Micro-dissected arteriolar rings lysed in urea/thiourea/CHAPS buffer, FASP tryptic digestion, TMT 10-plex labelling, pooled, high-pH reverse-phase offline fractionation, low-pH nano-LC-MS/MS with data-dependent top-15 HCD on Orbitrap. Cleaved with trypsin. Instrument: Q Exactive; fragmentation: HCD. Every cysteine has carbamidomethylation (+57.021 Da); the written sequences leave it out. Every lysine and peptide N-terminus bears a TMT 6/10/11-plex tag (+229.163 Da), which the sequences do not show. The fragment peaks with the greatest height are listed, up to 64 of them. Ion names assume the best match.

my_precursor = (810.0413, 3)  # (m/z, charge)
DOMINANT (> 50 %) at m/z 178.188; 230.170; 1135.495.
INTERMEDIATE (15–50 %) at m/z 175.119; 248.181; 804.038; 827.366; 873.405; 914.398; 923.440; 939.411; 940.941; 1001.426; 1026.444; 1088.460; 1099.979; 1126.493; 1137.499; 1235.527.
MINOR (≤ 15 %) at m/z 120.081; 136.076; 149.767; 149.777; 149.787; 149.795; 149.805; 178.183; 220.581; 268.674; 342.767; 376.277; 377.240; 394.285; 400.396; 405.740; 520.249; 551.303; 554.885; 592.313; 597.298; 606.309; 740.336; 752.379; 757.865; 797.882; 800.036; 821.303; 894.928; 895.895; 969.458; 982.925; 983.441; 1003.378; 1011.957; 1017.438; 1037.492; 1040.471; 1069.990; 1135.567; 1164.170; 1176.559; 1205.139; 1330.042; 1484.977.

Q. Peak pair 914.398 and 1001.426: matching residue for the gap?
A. A difference of 87.028 is observed; it matches serine (S), residue mass 87.032.

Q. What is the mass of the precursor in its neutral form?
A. First m/z − 1.00728, then × 3: 2427.102 Da.

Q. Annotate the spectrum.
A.
175.119  y1
520.249  y6
740.336  y8
827.366  y9
914.398  y10
1001.426  y11
1088.460  y12
1235.527  y13
895.895  y21++
939.411  y22++
982.925  y23++
1026.444  y24++
377.240  b1
551.303  b3
752.379  b6
923.440  b9
1037.492  b11
597.298  b12++
757.865  b15++
873.405  b18++
983.441  b20++
1011.957  b21++
1040.471  b22++
1017.438  y24-H2O++
1176.559  b12-NH3
804.038  precursor-H2O+++
120.081  immonium F
136.076  immonium Y
230.170  tag ion

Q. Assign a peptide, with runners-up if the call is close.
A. FSSSGGGGGGGRFSSSSGYGGGSSR (prob. 0.99)

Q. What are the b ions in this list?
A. b1, b3, b6, b9, b11, b12, b15, b18, b20, b21 and b22.

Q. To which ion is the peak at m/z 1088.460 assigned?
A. m/z 1088.460 is identified as y12, representing the last 12 residues (SSSSGYGGGSSR), charge 1+.